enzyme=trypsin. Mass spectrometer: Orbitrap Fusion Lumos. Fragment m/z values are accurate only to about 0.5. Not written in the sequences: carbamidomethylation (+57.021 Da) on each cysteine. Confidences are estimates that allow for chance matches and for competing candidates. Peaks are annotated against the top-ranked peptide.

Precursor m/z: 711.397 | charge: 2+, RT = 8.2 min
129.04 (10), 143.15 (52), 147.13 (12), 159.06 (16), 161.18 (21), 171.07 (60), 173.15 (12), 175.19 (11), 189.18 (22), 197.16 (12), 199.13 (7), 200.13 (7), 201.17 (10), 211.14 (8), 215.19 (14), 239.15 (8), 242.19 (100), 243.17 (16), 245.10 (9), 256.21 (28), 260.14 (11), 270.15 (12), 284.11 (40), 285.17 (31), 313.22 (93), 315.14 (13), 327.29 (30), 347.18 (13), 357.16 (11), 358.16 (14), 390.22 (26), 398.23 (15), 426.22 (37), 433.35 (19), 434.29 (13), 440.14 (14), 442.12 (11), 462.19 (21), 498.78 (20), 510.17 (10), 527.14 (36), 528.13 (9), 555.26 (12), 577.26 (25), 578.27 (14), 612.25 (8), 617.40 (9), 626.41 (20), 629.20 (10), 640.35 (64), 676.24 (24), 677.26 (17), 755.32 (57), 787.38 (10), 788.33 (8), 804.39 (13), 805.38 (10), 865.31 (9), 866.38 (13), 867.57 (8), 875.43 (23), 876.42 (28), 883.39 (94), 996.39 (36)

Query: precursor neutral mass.
1420.779 Da, from (m/z − 1.00728) × 2.

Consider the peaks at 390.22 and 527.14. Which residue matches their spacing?
A residue mass of 137.06, that of histidine (H), matches the observed gap of 136.92.

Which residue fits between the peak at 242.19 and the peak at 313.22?
That is a gap of 71.03, so it matches alanine (A) (residue mass 71.04).

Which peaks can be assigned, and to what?
y1+: 175.19
y3+: 390.22
y4+: 527.14
y5+: 640.35
y6+: 755.32
y7+: 883.39
y8+: 996.39
y8++: 498.78
y9++: 555.26
y11++: 626.41
b2+: 171.07
b3+: 242.19
b4+: 313.22
b5+: 426.22
y4-NH3+: 510.17
y7-NH3+: 866.38
a2+: 143.15
a5+: 398.23
y4+ isotope: 528.13

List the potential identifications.
AVAAIIQDIHSQR
Reliability: secure, 99%

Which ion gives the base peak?
The ion b3+ gives the peak at m/z 242.19; it corresponds to the first 3 residues (AVA), charge 1+.

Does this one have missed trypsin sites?
Zero.